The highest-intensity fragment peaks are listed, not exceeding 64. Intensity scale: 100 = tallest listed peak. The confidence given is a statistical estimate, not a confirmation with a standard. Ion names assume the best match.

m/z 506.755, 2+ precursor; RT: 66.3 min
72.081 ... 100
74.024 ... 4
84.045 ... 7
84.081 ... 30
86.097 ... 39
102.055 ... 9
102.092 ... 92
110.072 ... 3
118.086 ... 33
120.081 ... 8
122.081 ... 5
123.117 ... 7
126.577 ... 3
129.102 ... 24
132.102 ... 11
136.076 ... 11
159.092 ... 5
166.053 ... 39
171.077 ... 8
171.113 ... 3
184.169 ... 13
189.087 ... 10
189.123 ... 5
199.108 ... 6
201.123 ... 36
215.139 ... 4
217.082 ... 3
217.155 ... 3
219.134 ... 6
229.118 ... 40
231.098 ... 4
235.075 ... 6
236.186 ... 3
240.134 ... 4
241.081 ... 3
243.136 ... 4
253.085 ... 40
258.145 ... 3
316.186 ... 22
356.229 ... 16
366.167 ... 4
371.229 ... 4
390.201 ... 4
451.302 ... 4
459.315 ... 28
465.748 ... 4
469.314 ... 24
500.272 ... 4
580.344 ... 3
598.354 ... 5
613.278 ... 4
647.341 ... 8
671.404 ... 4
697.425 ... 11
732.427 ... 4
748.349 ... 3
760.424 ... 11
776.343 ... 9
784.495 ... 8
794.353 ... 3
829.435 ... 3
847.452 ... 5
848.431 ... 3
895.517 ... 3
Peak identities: 166.053 y1 +M(+15.99); 253.085 y2 +S; 366.167 y3 +L; 258.145 b2 +KE; 371.229 b3 +L; 500.272 b4 +E; 647.341 b5 +F; 760.424 b6 +L; 847.452 b7 +S; 189.087 y2-64; 235.075 y2-18; 240.134 b2-18; 732.427 a6; 390.201 int(LEF); 84.045 E-18 immonium; 84.081 K-17 immonium; 86.097 L/I immonium; 102.055 E immonium; 120.081 F immonium
Sequence: KELEFLSM(+15.99) (very strong, 99%)
Mods: oxidation on M8
Calculated monoisotopic mass: 1011.4947 Da
Share of listed intensity explained: 29%
Cleavages seen: 6 of 7
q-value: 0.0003
Organism: Homo sapiens
Precursor neutral mass: 1011.495 Da

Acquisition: Organism: Homo sapiens. Sample details: strain: HMy2.C1R transfected with HLA-B*40:02; material: B lymphoblastoid cells; extract: HLA class I-bound peptides (W6/32 immunoaffinity, acid elution). The experiment did not involve protease digestion of the sample. Instrument: Q Exactive; fragmentation: HCD.